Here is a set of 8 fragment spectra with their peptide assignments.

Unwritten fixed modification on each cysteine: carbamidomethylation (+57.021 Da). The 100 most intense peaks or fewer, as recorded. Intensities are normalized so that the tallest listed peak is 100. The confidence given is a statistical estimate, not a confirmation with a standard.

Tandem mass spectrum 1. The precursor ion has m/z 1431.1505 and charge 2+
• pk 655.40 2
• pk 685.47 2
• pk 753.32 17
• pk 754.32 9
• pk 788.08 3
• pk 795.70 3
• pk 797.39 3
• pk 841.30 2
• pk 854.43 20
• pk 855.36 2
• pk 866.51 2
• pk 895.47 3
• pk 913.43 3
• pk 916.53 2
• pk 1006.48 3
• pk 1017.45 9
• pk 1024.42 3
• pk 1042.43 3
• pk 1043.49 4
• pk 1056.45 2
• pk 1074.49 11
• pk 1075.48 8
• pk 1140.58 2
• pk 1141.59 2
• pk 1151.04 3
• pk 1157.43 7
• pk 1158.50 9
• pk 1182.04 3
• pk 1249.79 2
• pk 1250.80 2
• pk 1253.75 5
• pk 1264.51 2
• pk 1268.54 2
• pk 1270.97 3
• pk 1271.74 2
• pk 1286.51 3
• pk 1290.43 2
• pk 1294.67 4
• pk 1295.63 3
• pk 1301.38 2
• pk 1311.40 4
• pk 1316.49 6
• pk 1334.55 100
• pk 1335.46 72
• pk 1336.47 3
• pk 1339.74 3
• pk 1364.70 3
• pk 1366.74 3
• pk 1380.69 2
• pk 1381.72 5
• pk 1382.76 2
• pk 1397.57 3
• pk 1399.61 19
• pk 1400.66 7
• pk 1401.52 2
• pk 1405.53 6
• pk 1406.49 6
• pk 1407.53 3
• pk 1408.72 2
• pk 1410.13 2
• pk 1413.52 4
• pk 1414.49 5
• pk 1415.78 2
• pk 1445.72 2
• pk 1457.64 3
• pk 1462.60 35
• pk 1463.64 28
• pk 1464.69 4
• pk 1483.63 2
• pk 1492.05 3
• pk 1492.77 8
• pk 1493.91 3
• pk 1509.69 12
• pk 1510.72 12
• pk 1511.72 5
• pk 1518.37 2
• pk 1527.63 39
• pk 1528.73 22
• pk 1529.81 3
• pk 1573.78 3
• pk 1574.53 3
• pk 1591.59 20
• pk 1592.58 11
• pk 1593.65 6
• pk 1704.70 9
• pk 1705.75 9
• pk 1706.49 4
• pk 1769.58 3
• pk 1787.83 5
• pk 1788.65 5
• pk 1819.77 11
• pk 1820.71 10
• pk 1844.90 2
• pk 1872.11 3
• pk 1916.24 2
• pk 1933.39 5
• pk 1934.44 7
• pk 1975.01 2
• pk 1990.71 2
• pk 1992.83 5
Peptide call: TDLQELNDLDLEGAPYGYTPFCSSR
Conf.: 0.99
Next best: nothing close
Elemental formula: C124H185N31O45S; Monoisotopic mass: 2860.2862 Da
Peak assignments: y6 at 753.32 | y6+i at 754.32 | b7-NH3 at 797.39 | y7 at 854.43 | y7+i at 855.36 | y8 at 1017.45 | b9 at 1042.43 | y9-H2O at 1056.45 | y9 at 1074.49 | y9+i at 1075.48 | b10-NH3 at 1140.58 | b10-NH3+i at 1141.59 | b10 at 1157.43 | y11-H2O at 1316.49 | y11 at 1334.55 | y11+i at 1335.46 | y24²⁺ at 1380.69 | b12-H2O at 1381.72 | b12-H2O+i at 1382.76 | b12 at 1399.61 | b12+i at 1400.66 | y12 at 1405.53 | y12+i at 1406.49 | y13 at 1462.60 | y13+i at 1463.64 | b14-H2O at 1509.69 | b14-NH3 at 1510.72 | b14-NH3+i at 1511.72 | b14 at 1527.63 | b14+i at 1528.73 | y14 at 1591.59 | y14+i at 1592.58 | y15 at 1704.70 | y15+i at 1705.75 | b16 at 1787.83 | b16+i at 1788.65 | y16 at 1819.77 | y16+i at 1820.71 | b17 at 1844.90

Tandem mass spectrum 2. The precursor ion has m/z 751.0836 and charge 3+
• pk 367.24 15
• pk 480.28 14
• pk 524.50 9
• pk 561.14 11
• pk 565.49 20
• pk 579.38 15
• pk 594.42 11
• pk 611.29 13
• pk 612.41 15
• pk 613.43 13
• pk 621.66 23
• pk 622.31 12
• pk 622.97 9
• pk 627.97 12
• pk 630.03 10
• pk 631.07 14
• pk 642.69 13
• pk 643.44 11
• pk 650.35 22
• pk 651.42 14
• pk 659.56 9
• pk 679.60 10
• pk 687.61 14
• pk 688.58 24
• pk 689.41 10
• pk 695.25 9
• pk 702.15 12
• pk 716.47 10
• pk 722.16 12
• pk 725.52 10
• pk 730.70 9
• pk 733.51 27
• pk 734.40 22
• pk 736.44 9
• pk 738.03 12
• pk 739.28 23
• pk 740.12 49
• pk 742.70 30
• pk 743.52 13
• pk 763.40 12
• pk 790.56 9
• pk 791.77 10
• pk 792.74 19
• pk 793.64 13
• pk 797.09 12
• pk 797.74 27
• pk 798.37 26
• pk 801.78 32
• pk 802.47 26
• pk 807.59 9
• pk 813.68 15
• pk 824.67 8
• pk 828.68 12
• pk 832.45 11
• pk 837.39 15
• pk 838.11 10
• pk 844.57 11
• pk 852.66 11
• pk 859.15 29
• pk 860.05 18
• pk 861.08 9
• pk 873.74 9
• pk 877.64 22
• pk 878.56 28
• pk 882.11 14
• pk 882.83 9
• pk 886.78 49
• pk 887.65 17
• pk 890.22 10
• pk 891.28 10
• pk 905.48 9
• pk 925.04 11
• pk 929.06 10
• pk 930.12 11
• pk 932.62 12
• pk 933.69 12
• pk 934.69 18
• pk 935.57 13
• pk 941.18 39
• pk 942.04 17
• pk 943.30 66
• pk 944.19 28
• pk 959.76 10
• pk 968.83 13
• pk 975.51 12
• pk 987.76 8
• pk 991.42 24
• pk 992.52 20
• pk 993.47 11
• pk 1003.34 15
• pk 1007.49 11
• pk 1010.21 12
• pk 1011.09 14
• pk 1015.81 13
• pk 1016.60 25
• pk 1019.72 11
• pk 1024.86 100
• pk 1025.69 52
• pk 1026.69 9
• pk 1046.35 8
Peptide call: TLGLDHPAVAATLNNLAVLYGK
Conf.: 0.99
Next best: nothing close
Elemental formula: C102H167N27O30; Monoisotopic mass: 2250.2372 Da
Peak assignments: y3 at 367.24 | y4 at 480.28 | y5 at 579.38 | b13²⁺ at 631.07 | y6 at 650.35 | y7 at 763.40 | b16²⁺ at 801.78 | y8 or b18-H2O²⁺ at 877.64 | b18²⁺ at 886.78 | b19²⁺ at 943.30 | b10 at 975.51 | y9 at 991.42 | b20²⁺ at 1024.86

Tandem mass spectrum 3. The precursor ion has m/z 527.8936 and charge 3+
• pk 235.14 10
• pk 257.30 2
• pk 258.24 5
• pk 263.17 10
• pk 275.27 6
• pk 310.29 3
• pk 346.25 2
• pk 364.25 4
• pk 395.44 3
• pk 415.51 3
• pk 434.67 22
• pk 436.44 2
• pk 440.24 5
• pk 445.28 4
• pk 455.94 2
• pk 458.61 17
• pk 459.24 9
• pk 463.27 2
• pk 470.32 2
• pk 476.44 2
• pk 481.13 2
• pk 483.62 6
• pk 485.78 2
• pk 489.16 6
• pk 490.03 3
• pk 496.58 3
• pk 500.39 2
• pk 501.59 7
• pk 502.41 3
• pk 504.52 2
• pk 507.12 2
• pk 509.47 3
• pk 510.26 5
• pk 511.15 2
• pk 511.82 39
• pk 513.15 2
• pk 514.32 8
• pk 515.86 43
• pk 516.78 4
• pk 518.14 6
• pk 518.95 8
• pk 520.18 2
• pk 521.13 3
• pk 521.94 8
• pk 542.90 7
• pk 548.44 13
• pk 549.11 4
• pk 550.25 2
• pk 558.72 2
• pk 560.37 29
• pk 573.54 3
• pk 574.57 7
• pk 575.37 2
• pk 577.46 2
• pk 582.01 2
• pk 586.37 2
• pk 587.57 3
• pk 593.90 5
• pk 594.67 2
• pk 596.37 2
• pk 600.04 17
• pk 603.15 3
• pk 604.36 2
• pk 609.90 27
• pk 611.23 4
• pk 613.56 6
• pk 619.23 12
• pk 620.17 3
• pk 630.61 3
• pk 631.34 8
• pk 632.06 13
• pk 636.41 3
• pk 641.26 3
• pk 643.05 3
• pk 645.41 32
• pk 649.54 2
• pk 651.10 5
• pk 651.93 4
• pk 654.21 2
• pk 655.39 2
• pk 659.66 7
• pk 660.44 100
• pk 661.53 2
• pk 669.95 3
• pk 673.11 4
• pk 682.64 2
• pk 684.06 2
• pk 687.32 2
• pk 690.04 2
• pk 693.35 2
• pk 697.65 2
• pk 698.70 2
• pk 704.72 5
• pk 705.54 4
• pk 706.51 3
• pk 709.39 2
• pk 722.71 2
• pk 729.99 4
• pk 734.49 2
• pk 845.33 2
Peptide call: DFTVSAMHGDMDQK
Conf.: 0.99
Next best: nothing close
Elemental formula: C65H100N18O24S2; Monoisotopic mass: 1580.6599 Da
Peak assignments: a2 at 235.14 | b2 at 263.17 | y2 at 275.27 | b3 at 364.25 | b4 at 463.27 | precursor-H2O³⁺ at 521.94 | y10²⁺ at 560.37 | y11²⁺ at 609.90 | y5-NH3 at 619.23 | y5-NH3+i at 620.17 | y5 at 636.41 | b12-H2O²⁺ at 645.41 | y12²⁺ at 660.44

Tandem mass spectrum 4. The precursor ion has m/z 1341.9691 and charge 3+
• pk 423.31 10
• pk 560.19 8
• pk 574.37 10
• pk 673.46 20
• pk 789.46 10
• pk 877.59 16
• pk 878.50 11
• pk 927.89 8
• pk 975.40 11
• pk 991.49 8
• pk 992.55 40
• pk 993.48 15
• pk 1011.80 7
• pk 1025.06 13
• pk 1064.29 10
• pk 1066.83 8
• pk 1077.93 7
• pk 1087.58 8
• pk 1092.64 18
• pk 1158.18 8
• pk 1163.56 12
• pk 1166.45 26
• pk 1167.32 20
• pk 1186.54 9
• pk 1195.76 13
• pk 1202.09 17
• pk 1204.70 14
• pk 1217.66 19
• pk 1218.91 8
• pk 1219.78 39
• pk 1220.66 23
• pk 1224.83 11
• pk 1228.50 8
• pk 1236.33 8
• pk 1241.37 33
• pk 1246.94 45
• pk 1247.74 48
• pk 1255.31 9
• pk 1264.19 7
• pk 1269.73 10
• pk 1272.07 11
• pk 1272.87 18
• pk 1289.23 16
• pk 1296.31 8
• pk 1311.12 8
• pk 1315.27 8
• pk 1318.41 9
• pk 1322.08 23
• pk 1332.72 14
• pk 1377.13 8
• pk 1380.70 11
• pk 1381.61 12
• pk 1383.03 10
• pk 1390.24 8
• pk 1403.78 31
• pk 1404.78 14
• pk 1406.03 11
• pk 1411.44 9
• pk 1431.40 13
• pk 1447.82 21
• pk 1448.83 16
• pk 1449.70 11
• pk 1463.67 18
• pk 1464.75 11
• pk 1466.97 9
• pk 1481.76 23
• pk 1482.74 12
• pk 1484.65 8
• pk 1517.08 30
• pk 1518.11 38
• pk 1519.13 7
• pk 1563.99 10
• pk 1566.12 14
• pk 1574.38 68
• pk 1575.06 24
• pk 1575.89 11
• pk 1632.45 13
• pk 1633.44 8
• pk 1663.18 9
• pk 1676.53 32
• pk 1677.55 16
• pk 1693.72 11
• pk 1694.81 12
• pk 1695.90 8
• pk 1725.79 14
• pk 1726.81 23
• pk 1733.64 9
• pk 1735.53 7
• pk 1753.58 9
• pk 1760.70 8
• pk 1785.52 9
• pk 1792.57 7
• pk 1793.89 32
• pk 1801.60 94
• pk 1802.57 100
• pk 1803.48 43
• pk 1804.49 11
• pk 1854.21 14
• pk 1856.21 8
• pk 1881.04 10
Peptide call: WVHPEIDNPEYTPDSNLYKYDDIGAVGFDLWQVK
Conf.: 0.99
Next best: nothing close
Elemental formula: C187H263N43O57; Monoisotopic mass: 4022.9003 Da
Peak assignments: b3 at 423.31 | y5 at 673.46 | b7 at 877.59 | b7+i at 878.50 | b8 at 991.49 | y8 at 992.55 | y8+i at 993.48 | y20²⁺ at 1166.45 | b10 at 1217.66 | y11 at 1219.78 | y11+i at 1220.66 | y32³⁺ at 1246.94 | y22²⁺ at 1272.07 | b21²⁺ at 1289.23 | y12 at 1332.72 | b11 at 1380.70 | y13 at 1447.82 | y13+i at 1448.83 | b12-H2O at 1463.67 | b12 at 1481.76 | b12+i at 1482.74 | b26²⁺ or y26²⁺ at 1517.08 | y27²⁺ at 1574.38 | b29²⁺ at 1676.53 | b14 at 1693.72 | b14+i at 1694.81 | y15 at 1725.79 | y31-H2O²⁺ at 1792.57 | y31²⁺ at 1801.60 | b32-H2O²⁺ at 1881.04

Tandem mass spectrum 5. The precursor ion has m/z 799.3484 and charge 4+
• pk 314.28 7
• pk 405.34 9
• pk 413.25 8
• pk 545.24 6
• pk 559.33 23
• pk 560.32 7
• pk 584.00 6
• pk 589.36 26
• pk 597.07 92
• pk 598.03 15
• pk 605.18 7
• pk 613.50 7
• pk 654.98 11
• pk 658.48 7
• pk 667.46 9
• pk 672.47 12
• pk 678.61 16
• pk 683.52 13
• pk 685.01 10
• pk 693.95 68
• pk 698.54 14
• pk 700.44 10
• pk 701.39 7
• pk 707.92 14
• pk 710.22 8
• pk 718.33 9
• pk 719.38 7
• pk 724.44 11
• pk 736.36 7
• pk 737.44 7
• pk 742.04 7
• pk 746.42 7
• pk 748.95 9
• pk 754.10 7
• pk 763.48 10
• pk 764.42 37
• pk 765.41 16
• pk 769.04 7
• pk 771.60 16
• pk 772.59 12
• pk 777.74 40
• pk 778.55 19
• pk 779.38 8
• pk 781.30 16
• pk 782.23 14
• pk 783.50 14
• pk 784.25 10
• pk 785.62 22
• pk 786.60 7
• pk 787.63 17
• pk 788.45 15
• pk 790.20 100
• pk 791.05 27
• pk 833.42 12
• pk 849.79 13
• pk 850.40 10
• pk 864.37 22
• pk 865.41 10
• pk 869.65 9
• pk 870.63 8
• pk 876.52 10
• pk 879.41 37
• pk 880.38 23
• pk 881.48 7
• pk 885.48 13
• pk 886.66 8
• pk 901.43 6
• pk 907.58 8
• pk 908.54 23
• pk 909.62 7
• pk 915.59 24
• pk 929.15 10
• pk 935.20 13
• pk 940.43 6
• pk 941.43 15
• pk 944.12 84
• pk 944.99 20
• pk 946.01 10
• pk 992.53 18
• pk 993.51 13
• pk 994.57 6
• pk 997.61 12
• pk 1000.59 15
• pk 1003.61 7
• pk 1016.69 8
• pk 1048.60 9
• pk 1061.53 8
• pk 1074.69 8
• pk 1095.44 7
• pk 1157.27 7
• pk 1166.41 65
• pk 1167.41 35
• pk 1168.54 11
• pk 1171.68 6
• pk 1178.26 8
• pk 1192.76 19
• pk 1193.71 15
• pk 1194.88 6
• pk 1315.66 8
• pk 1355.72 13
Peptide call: CPEAMFQPSFLGMESSGIHETSYNSIM(+15.99)K
Conf.: 0.90
Next best: nothing close
Elemental formula: C137H208N34O46S4; Monoisotopic mass: 3193.3865 Da
Peak assignments: b5 at 589.36 | y10²⁺ at 613.50 | y12²⁺ at 698.54 | b6-H2O at 718.33 | b6 at 736.36 | y13²⁺ at 742.04 | y6 at 771.60 | y21³⁺ at 777.74 | y14²⁺ at 785.62 | b7 at 864.37 | b7+i at 865.41 | y16²⁺ at 915.59 | b17²⁺ at 929.15 | y17²⁺ at 944.12 | y18²⁺ at 1000.59 | b9 at 1048.60 | y21-H2O²⁺ at 1157.27 | y21²⁺ at 1166.41

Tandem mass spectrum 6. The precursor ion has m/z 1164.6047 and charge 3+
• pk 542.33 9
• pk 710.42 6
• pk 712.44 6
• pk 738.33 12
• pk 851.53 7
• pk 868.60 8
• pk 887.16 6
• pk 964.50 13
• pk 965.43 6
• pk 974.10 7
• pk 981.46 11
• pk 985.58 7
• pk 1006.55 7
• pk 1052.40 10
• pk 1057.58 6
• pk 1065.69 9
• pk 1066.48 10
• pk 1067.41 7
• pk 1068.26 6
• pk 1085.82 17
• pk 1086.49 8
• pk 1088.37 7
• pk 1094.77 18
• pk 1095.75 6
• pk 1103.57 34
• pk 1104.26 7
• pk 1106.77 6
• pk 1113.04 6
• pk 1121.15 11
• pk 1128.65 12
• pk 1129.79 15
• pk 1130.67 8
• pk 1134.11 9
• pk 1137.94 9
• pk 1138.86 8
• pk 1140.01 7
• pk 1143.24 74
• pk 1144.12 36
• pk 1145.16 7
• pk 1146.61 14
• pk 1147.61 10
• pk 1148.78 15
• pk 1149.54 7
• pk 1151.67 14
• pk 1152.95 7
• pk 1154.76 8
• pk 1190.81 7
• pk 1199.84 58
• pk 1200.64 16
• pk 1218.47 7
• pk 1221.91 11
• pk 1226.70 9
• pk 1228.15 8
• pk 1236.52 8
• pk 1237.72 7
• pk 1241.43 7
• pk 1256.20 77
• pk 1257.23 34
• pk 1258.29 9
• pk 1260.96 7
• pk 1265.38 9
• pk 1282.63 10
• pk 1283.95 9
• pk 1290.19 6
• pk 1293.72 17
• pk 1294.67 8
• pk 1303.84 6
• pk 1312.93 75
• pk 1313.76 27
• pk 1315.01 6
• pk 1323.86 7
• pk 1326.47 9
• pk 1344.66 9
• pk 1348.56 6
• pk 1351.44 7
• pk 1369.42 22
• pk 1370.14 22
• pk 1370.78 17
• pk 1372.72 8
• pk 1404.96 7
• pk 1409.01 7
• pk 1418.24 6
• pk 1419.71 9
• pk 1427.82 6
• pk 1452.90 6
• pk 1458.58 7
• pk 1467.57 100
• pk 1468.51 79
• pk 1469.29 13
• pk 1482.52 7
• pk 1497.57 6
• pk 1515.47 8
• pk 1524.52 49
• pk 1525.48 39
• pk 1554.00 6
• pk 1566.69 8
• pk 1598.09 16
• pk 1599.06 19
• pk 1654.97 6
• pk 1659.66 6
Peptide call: ALIM(+15.99)NPVLLLLDEATSALDAESEHLVQEAVDR
Conf.: 0.90
Next best: nothing close
Elemental formula: C151H251N39O53S; Monoisotopic mass: 3490.7865 Da
Peak assignments: b5-NH3 at 542.33 | b7-NH3 at 738.33 | b8-NH3 at 851.53 | b8 at 868.60 | b9-NH3 at 964.50 | b9-NH3+i at 965.43 | b9 at 981.46 | y18²⁺ at 985.58 | y29³⁺ at 1065.69 | y9 at 1066.48 | y9+i at 1067.41 | y20²⁺ at 1085.82 | b10 at 1094.77 | b10+i at 1095.75 | y30³⁺ at 1103.57 | y21-H2O²⁺ at 1134.11 | y21²⁺ at 1143.24 | y22²⁺ at 1199.84 | y23²⁺ at 1256.20 | y11 at 1282.63 | y24²⁺ at 1312.93 | y25²⁺ at 1369.42 | y27²⁺ at 1467.57 | y28²⁺ at 1524.52 | y29²⁺ at 1598.09

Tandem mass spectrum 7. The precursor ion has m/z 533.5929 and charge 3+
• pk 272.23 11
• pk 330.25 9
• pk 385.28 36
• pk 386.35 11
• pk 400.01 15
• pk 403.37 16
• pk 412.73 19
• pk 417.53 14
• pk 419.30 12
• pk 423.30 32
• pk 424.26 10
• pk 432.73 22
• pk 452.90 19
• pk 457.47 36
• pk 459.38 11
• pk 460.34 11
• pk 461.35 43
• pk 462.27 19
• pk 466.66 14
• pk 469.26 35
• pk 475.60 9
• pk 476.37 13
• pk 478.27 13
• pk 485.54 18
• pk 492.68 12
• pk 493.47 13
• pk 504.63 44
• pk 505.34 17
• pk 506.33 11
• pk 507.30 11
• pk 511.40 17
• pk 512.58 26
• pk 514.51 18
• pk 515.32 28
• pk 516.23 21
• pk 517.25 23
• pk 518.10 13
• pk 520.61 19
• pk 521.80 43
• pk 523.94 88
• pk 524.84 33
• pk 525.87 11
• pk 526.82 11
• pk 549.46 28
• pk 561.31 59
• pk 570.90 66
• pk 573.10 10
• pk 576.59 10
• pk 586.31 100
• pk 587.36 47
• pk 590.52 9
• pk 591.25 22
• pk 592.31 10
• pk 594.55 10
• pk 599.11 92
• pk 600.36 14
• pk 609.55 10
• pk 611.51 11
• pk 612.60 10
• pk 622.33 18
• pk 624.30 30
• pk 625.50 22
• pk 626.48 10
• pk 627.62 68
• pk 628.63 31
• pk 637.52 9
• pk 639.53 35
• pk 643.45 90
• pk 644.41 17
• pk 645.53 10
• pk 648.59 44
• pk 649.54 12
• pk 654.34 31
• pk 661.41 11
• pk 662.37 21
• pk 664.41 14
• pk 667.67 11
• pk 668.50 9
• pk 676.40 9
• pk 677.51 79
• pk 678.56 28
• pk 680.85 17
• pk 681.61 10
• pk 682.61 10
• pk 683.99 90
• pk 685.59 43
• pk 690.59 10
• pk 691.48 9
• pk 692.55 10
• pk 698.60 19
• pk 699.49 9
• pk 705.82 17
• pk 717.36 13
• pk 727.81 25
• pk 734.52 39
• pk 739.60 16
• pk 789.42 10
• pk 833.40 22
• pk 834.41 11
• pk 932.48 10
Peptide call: GSFGELALM(+15.99)YNQPR
Conf.: 0.90
Next best: nothing close
Elemental formula: C70H107N19O22S; Monoisotopic mass: 1597.7559 Da
Peak assignments: y2 at 272.23 | y7²⁺ at 469.26 | b5 at 478.27 | y8²⁺ at 504.63 | y9²⁺ at 561.31 | b6 at 591.25 | b6+i at 592.31 | b11²⁺ at 600.36 | y11²⁺ at 654.34 | b7 at 662.37 | b12²⁺ at 664.41 | y5 at 677.51 | y5+i at 678.56 | y12²⁺ at 727.81

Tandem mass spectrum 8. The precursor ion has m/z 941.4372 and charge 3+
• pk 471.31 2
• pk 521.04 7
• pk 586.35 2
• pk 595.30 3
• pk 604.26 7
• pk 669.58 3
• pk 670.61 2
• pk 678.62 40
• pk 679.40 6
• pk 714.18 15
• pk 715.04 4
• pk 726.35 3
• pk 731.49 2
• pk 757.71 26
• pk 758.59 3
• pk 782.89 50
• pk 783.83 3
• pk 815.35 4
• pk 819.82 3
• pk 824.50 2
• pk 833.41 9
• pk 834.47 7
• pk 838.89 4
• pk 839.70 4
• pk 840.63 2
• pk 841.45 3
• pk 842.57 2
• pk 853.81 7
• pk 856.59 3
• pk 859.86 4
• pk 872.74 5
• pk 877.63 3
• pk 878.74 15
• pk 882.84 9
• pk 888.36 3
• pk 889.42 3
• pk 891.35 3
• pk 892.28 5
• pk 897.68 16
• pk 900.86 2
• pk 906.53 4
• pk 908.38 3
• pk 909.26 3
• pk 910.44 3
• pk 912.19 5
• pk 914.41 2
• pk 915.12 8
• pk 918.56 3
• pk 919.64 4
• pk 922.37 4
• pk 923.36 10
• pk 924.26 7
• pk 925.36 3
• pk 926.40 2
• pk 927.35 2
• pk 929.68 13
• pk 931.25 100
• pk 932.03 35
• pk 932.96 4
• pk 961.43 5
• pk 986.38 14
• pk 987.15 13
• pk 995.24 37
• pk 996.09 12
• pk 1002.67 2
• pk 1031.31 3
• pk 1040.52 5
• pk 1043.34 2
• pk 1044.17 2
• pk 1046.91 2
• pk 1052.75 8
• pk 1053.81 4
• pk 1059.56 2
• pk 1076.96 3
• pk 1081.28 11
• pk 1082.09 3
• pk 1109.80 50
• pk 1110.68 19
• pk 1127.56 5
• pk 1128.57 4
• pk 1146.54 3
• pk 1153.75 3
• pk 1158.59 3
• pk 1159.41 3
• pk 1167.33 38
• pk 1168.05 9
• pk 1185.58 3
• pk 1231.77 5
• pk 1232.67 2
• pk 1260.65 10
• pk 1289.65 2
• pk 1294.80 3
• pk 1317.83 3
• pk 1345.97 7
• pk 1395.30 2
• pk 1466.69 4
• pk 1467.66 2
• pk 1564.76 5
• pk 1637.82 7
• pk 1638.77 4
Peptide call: MGGGGEDGGDQPSYSAPAFSQRPQVIGR at M+1
Conf.: 0.90
Next best: nothing close
Elemental formula: C118H181N37O42S; Monoisotopic mass: 2820.2886 Da
Peak assignments: b7 at 604.26 | y12²⁺ at 678.62 | y13²⁺ at 714.18 | y14²⁺ at 757.71 | b10 at 833.41 | y26³⁺ at 878.74 | y16²⁺ or b19-H2O²⁺ at 882.84 | y27³⁺ at 897.68 | y17²⁺ at 931.25 | b11 at 961.43 | y18-H2O²⁺ or y18-NH3²⁺ at 986.38 | y18²⁺ at 995.24 | b22²⁺ at 1076.96 | y20²⁺ at 1081.28 | y21²⁺ at 1109.80 | y22²⁺ at 1167.33 | y23²⁺ at 1231.77 | b16 at 1466.69 | b16+i at 1467.66

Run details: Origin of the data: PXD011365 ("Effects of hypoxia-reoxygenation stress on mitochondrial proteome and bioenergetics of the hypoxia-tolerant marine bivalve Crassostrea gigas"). The sample was taken from Magallana gigas. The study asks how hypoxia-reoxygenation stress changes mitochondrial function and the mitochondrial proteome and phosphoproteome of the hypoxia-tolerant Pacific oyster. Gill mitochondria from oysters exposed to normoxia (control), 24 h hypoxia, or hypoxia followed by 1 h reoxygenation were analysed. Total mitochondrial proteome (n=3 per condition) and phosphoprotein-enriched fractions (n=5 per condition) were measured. Protease for the digest: trypsin. MS2 resolution: low (0.5 m/z tolerance).